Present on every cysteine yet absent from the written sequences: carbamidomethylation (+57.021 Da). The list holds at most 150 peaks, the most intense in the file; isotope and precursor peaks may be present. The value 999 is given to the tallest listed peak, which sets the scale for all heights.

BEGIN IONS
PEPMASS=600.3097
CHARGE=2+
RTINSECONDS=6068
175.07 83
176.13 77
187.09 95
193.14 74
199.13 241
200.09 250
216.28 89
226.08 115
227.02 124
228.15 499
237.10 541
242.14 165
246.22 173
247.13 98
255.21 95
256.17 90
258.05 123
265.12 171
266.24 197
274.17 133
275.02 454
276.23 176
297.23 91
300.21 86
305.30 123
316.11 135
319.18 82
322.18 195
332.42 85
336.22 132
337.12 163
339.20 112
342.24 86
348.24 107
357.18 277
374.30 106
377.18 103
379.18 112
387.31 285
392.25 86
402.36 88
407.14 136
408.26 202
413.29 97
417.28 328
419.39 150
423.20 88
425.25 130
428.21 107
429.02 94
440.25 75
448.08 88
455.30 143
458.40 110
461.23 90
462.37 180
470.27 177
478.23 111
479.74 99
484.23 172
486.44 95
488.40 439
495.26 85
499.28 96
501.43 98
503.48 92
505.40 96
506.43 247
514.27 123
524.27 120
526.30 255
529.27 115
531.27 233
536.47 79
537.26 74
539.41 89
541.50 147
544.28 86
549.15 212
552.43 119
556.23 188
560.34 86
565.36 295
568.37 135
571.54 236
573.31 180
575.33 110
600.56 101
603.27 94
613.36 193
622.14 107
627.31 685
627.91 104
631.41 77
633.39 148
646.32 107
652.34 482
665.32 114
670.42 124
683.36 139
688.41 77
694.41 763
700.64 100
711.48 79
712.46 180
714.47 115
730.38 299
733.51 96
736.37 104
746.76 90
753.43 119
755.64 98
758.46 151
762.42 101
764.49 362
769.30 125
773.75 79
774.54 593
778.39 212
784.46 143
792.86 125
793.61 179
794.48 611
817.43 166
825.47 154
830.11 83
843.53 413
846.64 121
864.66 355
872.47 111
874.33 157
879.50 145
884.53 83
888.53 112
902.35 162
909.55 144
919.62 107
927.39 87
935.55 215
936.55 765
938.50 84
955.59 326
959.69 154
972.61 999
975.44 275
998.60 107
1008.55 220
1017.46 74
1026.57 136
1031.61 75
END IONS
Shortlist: {"TYAAVNYLER": 0.90}
Precursor mass error: +5.5 ppm
Share of listed intensity explained: 14%
Order taken from the database: T1-Y2, N6-Y7, L8-E9
Annotation: 694.41 [y5], 237.10 [a2], 488.40 [b5-H2O], 864.66 [y7], 417.28 [y3], 506.43 [b5], 935.55 [y8], 793.61 [y6], 265.12 [b2], 407.14 [b4], 336.22 [b3], 175.07 [y1]

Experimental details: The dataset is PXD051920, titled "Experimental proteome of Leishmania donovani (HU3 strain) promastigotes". The sample is from Leishmania donovani. Digestion: trypsin. MS/MS acquired on LTQ Orbitrap Velos. Fragment tolerance: 0.5 m/z.